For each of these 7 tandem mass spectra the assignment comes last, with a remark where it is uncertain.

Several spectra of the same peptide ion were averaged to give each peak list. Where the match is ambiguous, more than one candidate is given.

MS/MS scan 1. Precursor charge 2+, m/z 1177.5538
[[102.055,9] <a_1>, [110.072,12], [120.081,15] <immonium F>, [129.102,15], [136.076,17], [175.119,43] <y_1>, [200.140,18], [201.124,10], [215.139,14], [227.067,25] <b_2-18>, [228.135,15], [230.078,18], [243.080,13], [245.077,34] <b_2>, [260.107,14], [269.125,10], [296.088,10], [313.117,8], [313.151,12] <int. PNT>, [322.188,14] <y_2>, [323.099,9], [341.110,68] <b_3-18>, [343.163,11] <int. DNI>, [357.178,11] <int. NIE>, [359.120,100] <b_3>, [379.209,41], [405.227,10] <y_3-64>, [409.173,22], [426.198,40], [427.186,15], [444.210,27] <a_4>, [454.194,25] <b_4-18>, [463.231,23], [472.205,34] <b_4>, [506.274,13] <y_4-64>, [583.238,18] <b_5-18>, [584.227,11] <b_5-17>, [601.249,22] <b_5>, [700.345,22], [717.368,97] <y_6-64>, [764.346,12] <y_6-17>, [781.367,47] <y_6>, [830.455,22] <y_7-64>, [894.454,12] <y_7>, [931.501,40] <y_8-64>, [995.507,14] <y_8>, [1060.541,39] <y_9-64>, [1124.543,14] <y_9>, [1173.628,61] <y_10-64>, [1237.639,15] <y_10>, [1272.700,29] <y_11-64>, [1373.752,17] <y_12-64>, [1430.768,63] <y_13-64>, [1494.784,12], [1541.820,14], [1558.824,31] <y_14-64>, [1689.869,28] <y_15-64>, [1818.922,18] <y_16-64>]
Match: EDNIEMQGTVLETLPNTM(ox)FR - secure, 99%
Protein's organism: Escherichia coli

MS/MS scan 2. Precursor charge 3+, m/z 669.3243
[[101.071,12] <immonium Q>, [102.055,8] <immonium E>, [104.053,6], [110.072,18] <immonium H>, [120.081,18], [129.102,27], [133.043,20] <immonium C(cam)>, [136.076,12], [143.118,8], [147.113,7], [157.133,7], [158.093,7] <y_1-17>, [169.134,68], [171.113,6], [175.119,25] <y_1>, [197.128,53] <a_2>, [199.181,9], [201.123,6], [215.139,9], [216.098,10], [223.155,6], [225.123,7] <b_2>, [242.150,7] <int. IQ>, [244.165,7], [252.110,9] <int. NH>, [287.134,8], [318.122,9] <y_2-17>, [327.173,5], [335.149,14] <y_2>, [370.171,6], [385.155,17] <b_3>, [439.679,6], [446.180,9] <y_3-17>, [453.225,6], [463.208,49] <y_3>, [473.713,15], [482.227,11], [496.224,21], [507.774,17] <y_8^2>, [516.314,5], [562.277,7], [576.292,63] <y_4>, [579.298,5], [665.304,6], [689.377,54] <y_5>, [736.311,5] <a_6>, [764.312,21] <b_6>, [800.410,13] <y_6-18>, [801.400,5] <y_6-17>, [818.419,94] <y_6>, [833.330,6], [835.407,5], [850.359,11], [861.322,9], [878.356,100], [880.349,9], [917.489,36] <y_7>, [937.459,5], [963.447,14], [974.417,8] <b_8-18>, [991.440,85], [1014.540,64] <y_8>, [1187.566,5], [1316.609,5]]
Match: E(pyro)LC(cam)QNHN(deam)IPVELIQC(cam)R - probable, 85%; else E(pyro)LC(cam)QN(deam)HNIPVELIQC(cam)R - outside chance, 15%
The doubt is over which residue is modified.
Protein's organism: Escherichia coli

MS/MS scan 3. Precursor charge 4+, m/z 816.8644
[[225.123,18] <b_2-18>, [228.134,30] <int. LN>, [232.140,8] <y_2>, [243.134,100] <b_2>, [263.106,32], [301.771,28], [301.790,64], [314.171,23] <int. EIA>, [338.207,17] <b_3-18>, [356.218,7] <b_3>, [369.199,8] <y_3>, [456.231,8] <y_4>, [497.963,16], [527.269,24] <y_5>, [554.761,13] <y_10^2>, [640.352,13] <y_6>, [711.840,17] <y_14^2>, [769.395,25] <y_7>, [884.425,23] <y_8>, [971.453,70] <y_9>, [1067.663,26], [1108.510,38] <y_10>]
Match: EILNTDSMHYHGSNAGN(deam)GGTVHSDEIASHGR - favoured, 70%; else EILN(deam)TDSMHYHGSNAGNGGTVHSDEIASHGR - outside chance, 10%; else EILNTDSMHYHGSN(deam)AGNGGTVHSDEIASHGR - outside chance, 10%
The doubt is over which residue is modified.
Protein's organism: Escherichia coli

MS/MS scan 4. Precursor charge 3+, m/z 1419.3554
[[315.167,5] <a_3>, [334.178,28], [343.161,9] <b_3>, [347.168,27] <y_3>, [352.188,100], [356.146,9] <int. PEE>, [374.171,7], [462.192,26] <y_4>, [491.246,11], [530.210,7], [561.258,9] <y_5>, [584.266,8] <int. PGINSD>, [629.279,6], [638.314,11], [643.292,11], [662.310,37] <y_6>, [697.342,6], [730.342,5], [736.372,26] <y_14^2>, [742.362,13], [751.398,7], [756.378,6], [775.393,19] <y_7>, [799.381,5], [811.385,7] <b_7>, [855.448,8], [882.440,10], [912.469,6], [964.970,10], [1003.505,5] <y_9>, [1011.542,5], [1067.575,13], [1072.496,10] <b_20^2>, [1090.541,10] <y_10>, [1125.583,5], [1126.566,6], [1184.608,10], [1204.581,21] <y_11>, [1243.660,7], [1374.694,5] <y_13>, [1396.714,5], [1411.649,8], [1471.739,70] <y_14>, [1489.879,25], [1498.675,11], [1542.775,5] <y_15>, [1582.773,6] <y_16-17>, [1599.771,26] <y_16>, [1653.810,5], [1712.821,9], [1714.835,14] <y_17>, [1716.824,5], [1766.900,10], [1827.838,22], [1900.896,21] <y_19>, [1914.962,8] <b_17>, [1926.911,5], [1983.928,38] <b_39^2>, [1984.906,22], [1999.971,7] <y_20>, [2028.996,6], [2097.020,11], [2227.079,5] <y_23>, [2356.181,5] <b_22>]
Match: DNLPEELN(deam)FKPVADAIFN(deam)GGLVGEN(deam)GAPGINSDIITVDGDR - secure, 98%
Protein's organism: Escherichia coli

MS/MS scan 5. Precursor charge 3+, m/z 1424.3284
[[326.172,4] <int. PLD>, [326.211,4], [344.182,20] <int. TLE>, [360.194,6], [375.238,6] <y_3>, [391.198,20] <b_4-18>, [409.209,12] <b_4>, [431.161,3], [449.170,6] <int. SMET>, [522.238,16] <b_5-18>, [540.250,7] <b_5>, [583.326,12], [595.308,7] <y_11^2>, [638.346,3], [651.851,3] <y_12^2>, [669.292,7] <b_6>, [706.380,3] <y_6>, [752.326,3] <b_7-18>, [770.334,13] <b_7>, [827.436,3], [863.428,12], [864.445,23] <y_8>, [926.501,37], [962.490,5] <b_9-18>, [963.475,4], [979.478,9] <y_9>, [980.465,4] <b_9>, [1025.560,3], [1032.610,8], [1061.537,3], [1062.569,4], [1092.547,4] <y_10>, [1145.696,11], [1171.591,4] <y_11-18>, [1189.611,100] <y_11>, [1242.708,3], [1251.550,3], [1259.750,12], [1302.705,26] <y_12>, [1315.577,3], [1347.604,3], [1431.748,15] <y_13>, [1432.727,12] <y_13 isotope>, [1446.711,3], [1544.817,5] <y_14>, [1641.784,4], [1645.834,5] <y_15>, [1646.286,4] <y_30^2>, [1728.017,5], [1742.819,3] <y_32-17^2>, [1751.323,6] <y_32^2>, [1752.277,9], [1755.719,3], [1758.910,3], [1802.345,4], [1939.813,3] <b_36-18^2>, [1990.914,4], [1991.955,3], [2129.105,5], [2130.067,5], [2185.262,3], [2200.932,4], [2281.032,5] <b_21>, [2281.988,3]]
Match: E(pyro)PISMETPIGDDEDSHLGDFIEDTTLELPLDSATTESLR - probable, 90%
Protein's organism: Escherichia coli

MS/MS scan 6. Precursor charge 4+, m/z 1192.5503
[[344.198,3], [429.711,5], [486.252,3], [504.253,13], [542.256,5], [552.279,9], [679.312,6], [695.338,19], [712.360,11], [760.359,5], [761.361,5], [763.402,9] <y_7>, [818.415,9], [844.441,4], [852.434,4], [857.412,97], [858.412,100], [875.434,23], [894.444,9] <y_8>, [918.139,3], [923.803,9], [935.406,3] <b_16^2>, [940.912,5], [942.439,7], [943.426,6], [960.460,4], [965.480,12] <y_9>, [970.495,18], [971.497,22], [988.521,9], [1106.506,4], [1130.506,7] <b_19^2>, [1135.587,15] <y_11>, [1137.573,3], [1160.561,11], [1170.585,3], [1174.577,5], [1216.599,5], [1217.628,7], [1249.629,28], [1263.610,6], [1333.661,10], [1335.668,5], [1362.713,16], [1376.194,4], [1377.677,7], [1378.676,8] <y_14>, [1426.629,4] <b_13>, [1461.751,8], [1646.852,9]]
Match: DQSQEDPREAQAAQWELNYVALDGNIGC(cam)MVN(deam)GAGLAMGTMDIVK - uncertain, 50%; else DQSQEDPREAQAAQWELNYVALDGN(deam)IGC(cam)MVNGAGLAMGTMDIVK - outside chance, 5%
The doubt is over which residue is modified.

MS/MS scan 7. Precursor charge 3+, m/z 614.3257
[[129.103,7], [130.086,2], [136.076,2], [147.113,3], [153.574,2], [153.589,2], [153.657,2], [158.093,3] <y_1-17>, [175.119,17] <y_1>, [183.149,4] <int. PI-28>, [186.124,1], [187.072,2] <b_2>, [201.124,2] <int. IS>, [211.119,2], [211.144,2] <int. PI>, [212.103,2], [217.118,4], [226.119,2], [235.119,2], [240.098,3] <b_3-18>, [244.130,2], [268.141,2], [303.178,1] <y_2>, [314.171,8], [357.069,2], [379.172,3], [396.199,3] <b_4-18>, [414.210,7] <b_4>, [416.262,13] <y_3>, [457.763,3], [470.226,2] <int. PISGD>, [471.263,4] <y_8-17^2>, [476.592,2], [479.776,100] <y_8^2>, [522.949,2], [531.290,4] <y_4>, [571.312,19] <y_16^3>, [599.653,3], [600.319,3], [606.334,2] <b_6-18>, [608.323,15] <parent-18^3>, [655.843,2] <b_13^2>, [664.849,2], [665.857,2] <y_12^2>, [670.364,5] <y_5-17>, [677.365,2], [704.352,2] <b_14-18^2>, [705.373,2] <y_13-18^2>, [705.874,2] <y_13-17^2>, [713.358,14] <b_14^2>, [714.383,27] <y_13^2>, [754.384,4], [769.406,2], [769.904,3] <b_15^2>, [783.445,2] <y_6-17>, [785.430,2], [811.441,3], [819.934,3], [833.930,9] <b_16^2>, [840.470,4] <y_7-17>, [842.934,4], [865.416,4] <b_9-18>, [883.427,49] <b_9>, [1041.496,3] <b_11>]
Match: EGARPISGDTGLRDIQR - secure, 99%

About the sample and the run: The analysed material came from Escherichia coli. For these spectra the fragmentation method was HCD.